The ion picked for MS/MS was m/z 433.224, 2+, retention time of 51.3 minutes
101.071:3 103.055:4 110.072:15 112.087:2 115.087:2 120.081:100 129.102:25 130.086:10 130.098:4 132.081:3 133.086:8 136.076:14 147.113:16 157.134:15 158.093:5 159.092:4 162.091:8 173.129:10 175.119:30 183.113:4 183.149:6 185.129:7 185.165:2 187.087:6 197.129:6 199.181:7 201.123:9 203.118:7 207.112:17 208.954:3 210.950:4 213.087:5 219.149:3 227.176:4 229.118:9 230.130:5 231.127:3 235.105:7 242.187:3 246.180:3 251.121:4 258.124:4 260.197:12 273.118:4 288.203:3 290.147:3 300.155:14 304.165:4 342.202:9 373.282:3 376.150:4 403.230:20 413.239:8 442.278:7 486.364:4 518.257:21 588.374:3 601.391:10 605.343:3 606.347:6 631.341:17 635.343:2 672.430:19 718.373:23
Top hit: FSIDLDR [99%]
Modifications: none; Molecular formula: C38H60N10O13; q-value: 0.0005; Order not shown by the fragments: none
Assignments: 175.12 is y1; 290.15 is y2; 403.23 is y3; 518.26 is y4; 631.34 is y5; 718.37 is y6; 235.11 is b2; 158.09 is y1-NH3; 273.12 is y2-NH3; 251.12 is y4-NH3++; 207.11 is a2; 173.13 is int(SI-CO); 183.11 is int(SI-H2O); 201.12 is int(SI); 229.12 is int(ID); 342.20 is int(IDL); 112.09 is Imm-R-NH3; 120.08 is Imm-F

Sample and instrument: Sampled organism(s): Drosophila melanogaster. The digesting enzyme was trypsin. Setup: Q Exactive, HCD.